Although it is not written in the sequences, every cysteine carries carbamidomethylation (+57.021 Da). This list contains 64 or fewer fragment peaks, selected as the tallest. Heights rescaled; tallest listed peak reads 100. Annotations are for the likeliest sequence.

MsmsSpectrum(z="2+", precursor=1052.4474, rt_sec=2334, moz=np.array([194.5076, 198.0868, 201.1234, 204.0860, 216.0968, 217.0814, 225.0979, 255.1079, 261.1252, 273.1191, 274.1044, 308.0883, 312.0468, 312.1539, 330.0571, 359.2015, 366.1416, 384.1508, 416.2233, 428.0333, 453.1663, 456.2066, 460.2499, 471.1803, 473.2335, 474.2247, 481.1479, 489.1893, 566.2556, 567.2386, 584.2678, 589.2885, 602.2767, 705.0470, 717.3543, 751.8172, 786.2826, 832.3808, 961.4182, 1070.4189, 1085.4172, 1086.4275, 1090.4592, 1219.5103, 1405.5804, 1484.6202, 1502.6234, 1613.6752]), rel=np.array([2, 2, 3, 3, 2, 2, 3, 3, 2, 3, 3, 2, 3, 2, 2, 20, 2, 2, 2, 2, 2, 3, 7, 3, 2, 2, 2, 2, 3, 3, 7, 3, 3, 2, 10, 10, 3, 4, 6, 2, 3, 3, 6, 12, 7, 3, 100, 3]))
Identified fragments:
y3 +PSR	359.2015
y4 +T	460.2499
y5 +E	589.2885
y6 +Q	717.3543
y7 +D	832.3808
y8 +E	961.4182
y9 +E	1090.4592
y10 +E	1219.5103
y12 +GE	1405.5804
y13 +P	1502.6234
y13++	751.8172
b2 +LS	201.1234
b5 +EGS	474.2247
b6 +Q	602.2767
y13-H2O	1484.6202
y14-NH3	1613.6752
b3-H2O	312.1539
b5-H2O	456.2066
b6-H2O	584.2678
int. SQ-H2O	198.0868
int. SQ	216.0968
int. SE	217.0814
int. GSQ-H2O	255.1079
int. GSQ	273.1191
int. SEG	274.1044
Candidate peptides:
  LSEGSQPGEEEEDQETPSR: 0.99
Modified residues: none
Molecular formula: C83H130N24O40
Backbone bonds with an ion: 12 of 18
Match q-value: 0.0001
Protein match: Apoptotic chromatin condensation inducer in the nucleus (ACIN1, A0A1D5QZ94)
Position in protein: 239-257
Organism: Macaca mulatta
Precursor neutral mass: 2102.880 Da
Order taken from the database: L1-S2, E3-S5, G8-E9, P17-R19

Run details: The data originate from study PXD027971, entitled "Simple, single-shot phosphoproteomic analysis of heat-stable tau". The study covers Macaca mulatta and Rattus norvegicus. Conditions of this sample: material: dorsolateral prefrontal cortex; time: 7 years of age; age group: young; extract: heat-stable fraction, TiO2 phosphopeptide enrichment. The protein sample was treated with trypsin for digestion. Source instrument: Q Exactive.